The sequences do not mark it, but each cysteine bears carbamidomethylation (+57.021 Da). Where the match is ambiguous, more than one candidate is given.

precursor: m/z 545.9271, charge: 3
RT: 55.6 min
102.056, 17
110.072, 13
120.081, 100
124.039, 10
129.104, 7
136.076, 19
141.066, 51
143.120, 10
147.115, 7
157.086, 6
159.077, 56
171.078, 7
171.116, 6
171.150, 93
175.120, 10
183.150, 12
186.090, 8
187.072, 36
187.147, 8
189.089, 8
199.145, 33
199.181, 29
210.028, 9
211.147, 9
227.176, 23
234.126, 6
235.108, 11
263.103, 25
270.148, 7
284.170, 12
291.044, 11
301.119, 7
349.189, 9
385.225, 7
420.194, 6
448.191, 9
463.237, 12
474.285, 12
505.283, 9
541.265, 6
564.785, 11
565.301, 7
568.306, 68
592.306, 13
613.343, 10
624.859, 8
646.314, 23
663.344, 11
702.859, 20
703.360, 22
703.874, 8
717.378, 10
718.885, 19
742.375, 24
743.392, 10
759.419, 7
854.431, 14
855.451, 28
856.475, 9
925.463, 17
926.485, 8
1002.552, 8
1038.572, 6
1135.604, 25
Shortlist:
- GEFDANFIEDLTHK: very likely, 90%
Chemical formula: C73H106N18O25
Error: +1.1 ppm
Species: Mus musculus
Neutral mass: 1634.759 Da
Matched peaks: 102.056 immonium E | 110.072 immonium H | 120.081 immonium F | 129.104 y1-H2O | 147.115 y1 | 159.077 a2 | 187.072 b2 | 284.170 y2 | 385.225 y3 | 742.375 y6 | 855.451 y7

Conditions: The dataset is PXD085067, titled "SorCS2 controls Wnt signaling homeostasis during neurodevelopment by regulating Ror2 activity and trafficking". Taxon: Mus musculus. The study asks which proteins interact with the noncanonical Wnt receptor Ror2, and how this changes after Wnt5a stimulation, to find regulators of Wnt signaling homeostasis in neurodevelopment. Ror2 was immunoprecipitated from mouse material treated with vehicle or Wnt5a for 2 h, with IgG immunoprecipitation as control. Each gel lane was split into two MS runs. Conditions of this sample: extract: Ror2 immunoprecipitation; treatment: vehicle; method: nanoLC-MS/MS, Q Exactive, data-dependent HCD. The protein sample was treated with trypsin for digestion.